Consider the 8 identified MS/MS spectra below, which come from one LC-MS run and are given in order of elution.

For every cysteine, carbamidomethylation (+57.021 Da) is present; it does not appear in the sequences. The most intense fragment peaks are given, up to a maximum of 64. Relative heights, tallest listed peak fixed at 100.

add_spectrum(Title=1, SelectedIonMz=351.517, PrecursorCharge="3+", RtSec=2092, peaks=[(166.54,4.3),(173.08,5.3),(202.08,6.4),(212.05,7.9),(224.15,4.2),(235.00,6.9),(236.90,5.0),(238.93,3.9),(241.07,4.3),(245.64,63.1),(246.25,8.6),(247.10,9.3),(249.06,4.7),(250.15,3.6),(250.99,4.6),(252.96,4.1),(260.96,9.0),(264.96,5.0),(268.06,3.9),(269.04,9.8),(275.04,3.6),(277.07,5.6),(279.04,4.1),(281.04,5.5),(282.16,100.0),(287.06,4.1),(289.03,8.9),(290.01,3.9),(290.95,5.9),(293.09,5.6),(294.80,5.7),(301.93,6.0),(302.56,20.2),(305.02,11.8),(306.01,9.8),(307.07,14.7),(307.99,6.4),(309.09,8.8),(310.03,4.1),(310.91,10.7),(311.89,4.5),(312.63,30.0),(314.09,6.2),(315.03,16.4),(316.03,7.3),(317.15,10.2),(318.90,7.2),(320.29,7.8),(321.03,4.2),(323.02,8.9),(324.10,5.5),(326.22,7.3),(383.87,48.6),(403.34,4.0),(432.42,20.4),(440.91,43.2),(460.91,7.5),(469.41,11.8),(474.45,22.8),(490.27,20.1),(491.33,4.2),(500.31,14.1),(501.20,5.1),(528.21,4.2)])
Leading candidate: DGNYISAKGK (confidence 0.99)
Modified residues: none
Explained intensity: 45%
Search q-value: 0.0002
Protein's organism: Schizosaccharomyces pombe
Ion assignments:
b2: 173.08
y5++: 245.64
b3-H2O: 269.04
b5++: 282.16
b3: 287.06
y6++: 302.56
y7++: 383.87
y4: 403.34
y8++: 440.91
y9++: 469.41
y5: 490.27
y5 iso1: 491.33

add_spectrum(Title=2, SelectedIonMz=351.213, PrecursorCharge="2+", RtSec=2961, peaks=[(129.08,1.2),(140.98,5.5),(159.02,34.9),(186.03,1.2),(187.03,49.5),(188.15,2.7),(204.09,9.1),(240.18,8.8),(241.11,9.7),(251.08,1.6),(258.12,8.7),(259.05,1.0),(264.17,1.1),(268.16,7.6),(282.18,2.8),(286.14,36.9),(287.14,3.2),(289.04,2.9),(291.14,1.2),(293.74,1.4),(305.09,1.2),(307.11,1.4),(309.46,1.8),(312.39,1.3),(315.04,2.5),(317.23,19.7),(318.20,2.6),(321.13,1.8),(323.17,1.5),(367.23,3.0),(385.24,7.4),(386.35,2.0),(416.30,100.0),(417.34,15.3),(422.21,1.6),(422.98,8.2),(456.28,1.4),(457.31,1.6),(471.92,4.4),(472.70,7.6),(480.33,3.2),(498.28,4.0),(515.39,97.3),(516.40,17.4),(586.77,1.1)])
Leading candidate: DAVVLGK (confidence 0.99)
Modified residues: none
Explained intensity: 83%
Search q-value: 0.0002
Protein's organism: Schizosaccharomyces pombe
Ion assignments:
a2: 159.02
b2: 187.03
y2: 204.09
a3: 258.12
b3-H2O: 268.16
b3: 286.14
y3: 317.23
b4-H2O: 367.23
b4: 385.24
b4 iso1: 386.35
y4: 416.30
y4 iso1: 417.34
b5-H2O: 480.33
b5: 498.28
y5: 515.39
y5 iso1: 516.40

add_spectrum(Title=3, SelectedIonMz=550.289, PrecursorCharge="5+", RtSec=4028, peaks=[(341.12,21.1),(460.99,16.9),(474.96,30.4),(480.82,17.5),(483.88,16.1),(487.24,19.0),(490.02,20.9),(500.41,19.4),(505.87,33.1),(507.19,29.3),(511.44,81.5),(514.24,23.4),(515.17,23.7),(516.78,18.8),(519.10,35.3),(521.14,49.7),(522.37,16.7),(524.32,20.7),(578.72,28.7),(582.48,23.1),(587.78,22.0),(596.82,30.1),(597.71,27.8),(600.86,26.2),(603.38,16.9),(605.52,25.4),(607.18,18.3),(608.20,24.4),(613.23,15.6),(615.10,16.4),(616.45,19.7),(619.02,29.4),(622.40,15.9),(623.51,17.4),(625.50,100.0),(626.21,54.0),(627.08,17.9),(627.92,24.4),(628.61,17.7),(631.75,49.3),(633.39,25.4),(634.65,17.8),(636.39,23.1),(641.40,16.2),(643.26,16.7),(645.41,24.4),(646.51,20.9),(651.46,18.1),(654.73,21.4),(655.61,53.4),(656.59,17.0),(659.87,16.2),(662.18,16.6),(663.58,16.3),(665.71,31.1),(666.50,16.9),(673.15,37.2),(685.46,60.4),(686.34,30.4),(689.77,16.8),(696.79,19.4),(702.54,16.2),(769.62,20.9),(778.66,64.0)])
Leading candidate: DLRETVAKVNAGDEGITSEDMKKKI (confidence 0.90)
Modified residues: none
Explained intensity: 16%
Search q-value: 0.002
Protein's organism: Schizosaccharomyces pombe
Ion assignments:
b4: 514.24
y11++: 625.50
b12++: 627.92
b13++: 685.46
b15++: 778.66

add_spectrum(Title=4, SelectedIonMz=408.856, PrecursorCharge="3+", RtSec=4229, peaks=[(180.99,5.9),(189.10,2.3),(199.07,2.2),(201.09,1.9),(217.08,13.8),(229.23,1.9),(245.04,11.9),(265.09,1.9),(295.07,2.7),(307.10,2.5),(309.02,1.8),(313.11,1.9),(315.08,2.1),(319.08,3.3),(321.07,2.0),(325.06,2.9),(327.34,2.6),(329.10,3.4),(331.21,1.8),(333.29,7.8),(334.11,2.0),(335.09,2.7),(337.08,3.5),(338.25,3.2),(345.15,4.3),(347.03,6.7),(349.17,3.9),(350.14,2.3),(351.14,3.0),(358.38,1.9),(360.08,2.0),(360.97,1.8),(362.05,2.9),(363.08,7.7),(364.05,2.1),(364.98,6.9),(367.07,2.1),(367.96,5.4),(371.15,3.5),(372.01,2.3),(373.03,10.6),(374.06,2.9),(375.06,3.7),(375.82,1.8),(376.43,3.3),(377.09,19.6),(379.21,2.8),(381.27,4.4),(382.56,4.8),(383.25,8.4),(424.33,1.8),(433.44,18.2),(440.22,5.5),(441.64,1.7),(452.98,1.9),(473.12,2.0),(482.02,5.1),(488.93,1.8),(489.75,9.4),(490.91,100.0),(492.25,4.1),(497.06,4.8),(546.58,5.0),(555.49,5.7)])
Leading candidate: DEDLSSHKFF (confidence 0.99)
Modified residues: none
Explained intensity: 45%
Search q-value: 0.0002
Protein's organism: Schizosaccharomyces pombe
Ion assignments:
a2: 217.08
b2: 245.04
b3: 360.08
y6++: 377.09
y7++: 433.44
b4: 473.12
y8++: 490.91

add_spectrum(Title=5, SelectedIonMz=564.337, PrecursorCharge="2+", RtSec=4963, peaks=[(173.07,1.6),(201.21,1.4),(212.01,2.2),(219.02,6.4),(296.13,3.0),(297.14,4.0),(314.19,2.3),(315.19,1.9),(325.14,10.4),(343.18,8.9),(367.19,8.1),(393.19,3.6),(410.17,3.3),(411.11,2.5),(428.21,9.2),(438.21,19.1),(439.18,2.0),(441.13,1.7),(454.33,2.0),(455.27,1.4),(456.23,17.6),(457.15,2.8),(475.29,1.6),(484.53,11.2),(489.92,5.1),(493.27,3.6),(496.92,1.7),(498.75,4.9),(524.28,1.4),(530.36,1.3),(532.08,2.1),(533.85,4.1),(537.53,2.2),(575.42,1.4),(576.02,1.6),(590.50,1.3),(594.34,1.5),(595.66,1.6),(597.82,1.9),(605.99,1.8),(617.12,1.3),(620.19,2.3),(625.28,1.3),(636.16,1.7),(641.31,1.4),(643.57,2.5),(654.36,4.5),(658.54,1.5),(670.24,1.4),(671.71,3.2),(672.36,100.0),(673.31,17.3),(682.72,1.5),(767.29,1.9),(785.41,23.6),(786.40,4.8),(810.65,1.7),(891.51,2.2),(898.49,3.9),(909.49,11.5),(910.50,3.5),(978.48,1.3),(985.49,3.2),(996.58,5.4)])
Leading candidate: AASIIPKEVSL (confidence 0.99)
Modified residues: none
Explained intensity: 75%
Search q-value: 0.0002
Protein's organism: Schizosaccharomyces pombe
Ion assignments:
b3-H2O: 212.01
y2: 219.02
b4-H2O: 325.14
b4: 343.18
y7++: 393.19
a5: 428.21
b5-H2O: 438.21
b5-H2O iso1: 439.18
b5: 456.23
b5 iso1: 457.15
y9-H2O++: 484.53
y9++: 493.27
y6-H2O: 654.36
y6: 672.36
y6 iso1: 673.31
y7: 785.41
y7 iso1: 786.40
b9-H2O: 891.51
y8: 898.49
b9: 909.49
b9 iso1: 910.50
y9: 985.49
b10: 996.58

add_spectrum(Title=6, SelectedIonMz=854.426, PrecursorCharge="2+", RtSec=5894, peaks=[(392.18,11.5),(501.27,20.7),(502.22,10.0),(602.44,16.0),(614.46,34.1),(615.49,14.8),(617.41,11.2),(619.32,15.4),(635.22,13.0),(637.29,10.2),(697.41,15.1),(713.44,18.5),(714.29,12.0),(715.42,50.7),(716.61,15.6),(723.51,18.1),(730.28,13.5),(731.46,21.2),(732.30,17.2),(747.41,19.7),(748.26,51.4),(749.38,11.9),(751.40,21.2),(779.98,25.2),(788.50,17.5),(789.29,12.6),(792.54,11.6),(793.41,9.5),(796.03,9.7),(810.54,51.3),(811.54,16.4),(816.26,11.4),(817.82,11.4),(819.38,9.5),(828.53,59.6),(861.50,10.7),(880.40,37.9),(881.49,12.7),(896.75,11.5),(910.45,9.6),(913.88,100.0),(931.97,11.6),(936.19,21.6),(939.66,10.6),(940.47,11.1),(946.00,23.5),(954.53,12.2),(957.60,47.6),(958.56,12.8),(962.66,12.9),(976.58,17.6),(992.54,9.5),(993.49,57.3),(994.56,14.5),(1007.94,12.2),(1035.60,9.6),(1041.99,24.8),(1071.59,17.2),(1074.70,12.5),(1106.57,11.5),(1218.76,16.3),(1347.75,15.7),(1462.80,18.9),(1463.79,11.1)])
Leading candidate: DVGKTTLIENFEDLN (confidence 0.99)
Modified residues: none
Explained intensity: 46%
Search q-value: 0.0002
Protein's organism: Schizosaccharomyces pombe
Ion assignments:
b5: 501.27
b6: 602.44
y5-H2O: 619.32
y5: 637.29
b7-H2O: 697.41
b7: 715.42
b7 iso1: 716.61
y13++: 747.41
y6: 751.40
b8-H2O: 810.54
b8-H2O iso1: 811.54
b8: 828.53
y7: 880.40
y7 iso1: 881.49
b9-NH3: 940.47
b9: 957.60
b9 iso1: 958.56
y8: 993.49
y8 iso1: 994.56
b10: 1071.59
y9: 1106.57
b11: 1218.76
b12: 1347.75
b13: 1462.80
b13 iso1: 1463.79

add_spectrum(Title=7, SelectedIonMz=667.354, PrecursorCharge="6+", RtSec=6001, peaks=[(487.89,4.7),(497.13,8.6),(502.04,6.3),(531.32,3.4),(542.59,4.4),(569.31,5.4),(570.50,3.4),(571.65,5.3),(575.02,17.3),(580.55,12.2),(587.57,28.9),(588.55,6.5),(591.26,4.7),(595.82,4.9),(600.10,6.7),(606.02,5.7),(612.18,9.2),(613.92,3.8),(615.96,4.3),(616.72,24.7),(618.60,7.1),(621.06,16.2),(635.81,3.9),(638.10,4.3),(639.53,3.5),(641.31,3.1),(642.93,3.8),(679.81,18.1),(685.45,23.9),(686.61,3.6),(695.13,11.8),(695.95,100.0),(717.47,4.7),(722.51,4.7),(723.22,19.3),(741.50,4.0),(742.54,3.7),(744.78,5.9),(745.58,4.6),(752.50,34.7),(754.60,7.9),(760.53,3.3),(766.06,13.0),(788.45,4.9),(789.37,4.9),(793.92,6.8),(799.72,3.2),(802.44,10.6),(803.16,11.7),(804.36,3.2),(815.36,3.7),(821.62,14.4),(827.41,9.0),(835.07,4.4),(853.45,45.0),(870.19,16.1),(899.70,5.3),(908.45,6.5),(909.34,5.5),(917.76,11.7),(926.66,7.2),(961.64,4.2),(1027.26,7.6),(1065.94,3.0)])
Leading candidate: DFAKKLEAKSQLESYISNIETTISEPNVMMKLKRG (confidence 0.90)
Modified residues: none
Explained intensity: 22%
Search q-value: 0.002
Protein's organism: Schizosaccharomyces pombe
Ion assignments:
y10++: 587.57
b6-H2O or b18+++: 685.45
b20+++: 766.06
y14++: 802.44
y15++: 853.45
b15++: 870.19
y16++ or b16-H2O++: 917.76

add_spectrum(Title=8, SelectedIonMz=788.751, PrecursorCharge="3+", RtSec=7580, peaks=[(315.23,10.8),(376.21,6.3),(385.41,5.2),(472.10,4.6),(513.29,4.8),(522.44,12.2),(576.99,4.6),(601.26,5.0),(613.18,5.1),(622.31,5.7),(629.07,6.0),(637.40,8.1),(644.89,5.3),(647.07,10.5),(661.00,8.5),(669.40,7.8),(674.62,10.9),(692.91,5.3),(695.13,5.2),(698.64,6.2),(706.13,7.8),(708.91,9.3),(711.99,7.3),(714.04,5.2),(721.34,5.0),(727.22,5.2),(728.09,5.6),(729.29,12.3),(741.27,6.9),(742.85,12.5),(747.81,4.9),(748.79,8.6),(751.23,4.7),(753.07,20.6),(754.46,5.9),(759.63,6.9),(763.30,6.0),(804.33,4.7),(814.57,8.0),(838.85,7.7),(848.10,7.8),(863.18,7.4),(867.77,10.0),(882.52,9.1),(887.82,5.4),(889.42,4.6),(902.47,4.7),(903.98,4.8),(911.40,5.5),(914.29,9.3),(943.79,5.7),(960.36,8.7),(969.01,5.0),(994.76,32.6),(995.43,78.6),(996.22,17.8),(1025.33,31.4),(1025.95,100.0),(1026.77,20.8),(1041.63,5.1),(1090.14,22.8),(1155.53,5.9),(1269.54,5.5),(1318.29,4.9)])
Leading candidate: DFIPPVLPPVEIYDPEDIKPA (confidence 0.90)
Modified residues: none
Explained intensity: 31%
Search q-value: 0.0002
Protein's organism: Schizosaccharomyces pombe
Ion assignments:
y3: 315.23
b3: 376.21
y7++: 385.41
b6: 669.40
y12++: 695.13
b17++: 969.01
y18++: 995.43
b18++: 1025.95

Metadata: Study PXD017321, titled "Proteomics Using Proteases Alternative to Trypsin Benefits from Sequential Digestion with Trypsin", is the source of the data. Origin (species): Schizosaccharomyces pombe OY26. How were the spectra acquired? On LTQ Orbitrap Elite, using CID. Fragments were measured at unit resolution, so match them within 0.5 m/z.